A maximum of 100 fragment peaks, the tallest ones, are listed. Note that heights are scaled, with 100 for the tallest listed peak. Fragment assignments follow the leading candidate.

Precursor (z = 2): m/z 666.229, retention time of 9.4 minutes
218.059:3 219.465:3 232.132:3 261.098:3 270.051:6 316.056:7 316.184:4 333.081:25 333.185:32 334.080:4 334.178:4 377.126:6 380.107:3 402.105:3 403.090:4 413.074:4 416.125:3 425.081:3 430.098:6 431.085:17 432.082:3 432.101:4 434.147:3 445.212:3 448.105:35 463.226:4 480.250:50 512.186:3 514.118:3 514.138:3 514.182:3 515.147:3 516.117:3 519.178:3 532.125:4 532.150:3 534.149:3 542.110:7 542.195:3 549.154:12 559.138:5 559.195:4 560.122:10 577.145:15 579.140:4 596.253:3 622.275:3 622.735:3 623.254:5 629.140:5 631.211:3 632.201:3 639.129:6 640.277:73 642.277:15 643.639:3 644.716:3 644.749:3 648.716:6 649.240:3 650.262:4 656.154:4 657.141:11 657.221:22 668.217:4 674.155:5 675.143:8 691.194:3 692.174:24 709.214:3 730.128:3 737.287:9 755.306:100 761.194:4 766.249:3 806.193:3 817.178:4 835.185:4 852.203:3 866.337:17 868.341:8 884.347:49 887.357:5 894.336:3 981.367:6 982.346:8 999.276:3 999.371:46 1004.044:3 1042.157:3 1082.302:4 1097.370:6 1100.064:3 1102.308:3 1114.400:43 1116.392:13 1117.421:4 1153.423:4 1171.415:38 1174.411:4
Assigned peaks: y3 at 333.185, y4 at 480.250, y5 at 640.277, y6 at 755.306, y7 at 884.347, y8 at 999.371, y9 at 1114.400, y10 at 1171.415, b2 at 218.059, b3 at 333.081, b4 at 448.105, b5 at 577.145, b6 at 692.174, b7 at 852.203, b8 at 999.276, y4-NH3 at 463.226, y5-H2O at 622.275, y5-NH3 at 623.254, y6-H2O at 737.287, y7-H2O at 866.337, y8-H2O at 981.367, y8-NH3 at 982.346, y9-NH3 at 1097.370, y10-H2O at 1153.423, b4-H2O at 430.098, b5-H2O at 559.138, b6-H2O at 674.155, b9-H2O at 1082.302, a5 at 549.154, precursor-H2O 2+ at 657.221
Leading candidate: C[Carbamidomethyl]GDDEDC[Carbamidomethyl]FTGR [secure]
Mods: carbamidomethylation on C1 and carbamidomethylation on C7 | Calculated mass: 1330.4554 Da | Backbone bonds with an ion: 8 of 10 | Neutral mass: 1330.443 Da | Order taken from the database: T9-R11

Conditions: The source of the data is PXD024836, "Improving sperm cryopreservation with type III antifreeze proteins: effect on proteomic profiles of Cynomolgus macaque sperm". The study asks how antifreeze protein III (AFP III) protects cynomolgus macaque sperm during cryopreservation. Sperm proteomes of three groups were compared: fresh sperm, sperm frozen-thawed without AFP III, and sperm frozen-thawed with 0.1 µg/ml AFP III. The peptides come from proteins digested with trypsin. Acquisition instrument: timsTOF Pro.